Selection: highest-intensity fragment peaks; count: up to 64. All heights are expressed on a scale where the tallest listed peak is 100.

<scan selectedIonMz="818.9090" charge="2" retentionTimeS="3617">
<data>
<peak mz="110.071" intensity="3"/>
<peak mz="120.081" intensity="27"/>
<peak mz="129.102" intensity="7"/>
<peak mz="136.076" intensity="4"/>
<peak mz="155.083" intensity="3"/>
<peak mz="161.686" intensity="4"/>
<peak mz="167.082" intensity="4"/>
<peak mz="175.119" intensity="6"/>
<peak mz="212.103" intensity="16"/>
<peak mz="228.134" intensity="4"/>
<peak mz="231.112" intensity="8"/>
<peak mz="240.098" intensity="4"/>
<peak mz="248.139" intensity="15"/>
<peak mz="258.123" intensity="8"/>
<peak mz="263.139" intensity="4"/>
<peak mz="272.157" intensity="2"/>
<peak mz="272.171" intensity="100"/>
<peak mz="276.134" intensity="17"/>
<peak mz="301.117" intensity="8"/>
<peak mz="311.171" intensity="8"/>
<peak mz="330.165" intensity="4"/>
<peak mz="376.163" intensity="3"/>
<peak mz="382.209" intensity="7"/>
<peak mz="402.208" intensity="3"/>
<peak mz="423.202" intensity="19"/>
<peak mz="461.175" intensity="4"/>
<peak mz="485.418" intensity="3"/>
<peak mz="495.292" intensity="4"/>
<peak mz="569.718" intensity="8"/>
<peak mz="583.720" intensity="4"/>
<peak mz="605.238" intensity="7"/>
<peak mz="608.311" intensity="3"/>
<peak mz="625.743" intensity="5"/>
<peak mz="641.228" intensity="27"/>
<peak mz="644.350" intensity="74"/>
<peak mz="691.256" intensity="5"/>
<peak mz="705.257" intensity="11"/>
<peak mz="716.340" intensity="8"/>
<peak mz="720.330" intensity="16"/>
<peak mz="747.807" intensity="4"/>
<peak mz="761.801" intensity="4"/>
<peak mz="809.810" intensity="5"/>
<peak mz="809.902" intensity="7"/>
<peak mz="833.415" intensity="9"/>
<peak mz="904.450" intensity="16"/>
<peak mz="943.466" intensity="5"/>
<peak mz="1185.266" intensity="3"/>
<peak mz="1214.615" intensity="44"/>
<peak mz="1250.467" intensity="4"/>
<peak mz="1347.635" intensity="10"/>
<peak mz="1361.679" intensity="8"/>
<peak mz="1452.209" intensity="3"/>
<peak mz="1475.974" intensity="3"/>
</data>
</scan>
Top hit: QFFPNVAIGFEDPR (near certain)
Mods: none | Calculated mass: 1635.8045 Da | Intensity explained: 58% | Bonds covered: 7 of 13 | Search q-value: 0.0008 | Stretches of unproven order: Q1-F2, P4-V6, G9-D12
Marked peaks:
| m/z | ion |
|---|---|
| 120.081 | imm F |
| 175.119 | y(1) |
| 212.103 | int. PN |
| 248.139 | a(2) |
| 258.123 | b(2)-H2O |
| 272.171 | y(2) |
| 276.134 | b(2) |
| 311.171 | int. PNV |
| 382.209 | int. PNVA |
| 423.202 | b(3) |
| 495.292 | int. PNVAI |
| 716.340 | b(6)-NH3 |
| 720.330 | y(6) |
| 809.902 | parent-H2O++ |
| 833.415 | y(7) |
| 904.450 | y(8) |
| 1214.615 | y(11) |
| 1347.635 | b(12)-H2O |
| 1361.679 | y(12) |

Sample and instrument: Sample conditions: organism: Brassica napus; material: rapeseed protein isolate; extract: alkaline extraction, acid precipitation, soluble at pH 7.2, ultrafiltration 3 kDa. The peptides come from proteins digested with trypsin. These are HCD spectra acquired on Orbitrap Exploris 480.